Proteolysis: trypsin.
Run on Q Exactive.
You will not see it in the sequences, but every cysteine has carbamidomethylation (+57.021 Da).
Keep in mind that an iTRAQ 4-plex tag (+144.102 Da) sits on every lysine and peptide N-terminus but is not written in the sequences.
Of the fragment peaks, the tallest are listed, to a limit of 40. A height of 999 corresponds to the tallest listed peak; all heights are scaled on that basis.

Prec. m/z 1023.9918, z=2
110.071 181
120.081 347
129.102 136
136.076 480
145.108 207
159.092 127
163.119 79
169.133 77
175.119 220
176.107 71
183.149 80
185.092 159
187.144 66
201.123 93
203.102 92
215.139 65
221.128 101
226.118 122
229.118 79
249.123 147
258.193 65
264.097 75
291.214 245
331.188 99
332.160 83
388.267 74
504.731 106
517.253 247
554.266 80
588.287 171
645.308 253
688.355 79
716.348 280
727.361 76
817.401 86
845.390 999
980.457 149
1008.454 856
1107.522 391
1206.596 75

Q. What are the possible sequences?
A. WGEAGAEYVVESTGVFTT (prob. 0.99)

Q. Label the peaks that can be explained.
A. 845.390 is b7 | 1008.454 is b8 | 136.076 is imm. Y | 1107.522 is b9 | 120.081 is imm. F | 716.348 is b6 | 645.308 is b5 | 517.253 is b3 | 145.108 is tag ion | 588.287 is b4 | 980.457 is a8 | 249.123 is int(FT) | 159.092 is imm. W | 221.128 is int(FT-CO) | 331.188 is b1 | 201.123 is int(VE-CO) | 203.102 is y2-H2O | 817.401 is a7 | 688.355 is a6 | 229.118 is int(VE) | 1206.596 is b10

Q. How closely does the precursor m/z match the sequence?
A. -0.7 ppm, based on a calculated m/z of 1023.9925.

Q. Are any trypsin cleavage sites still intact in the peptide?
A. There are none.

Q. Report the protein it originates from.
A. Glyceraldehyde-3-phosphate dehydrogenase (Gapdh, P16858), residues 85 to 102; number of other genes with the same peptide: 2.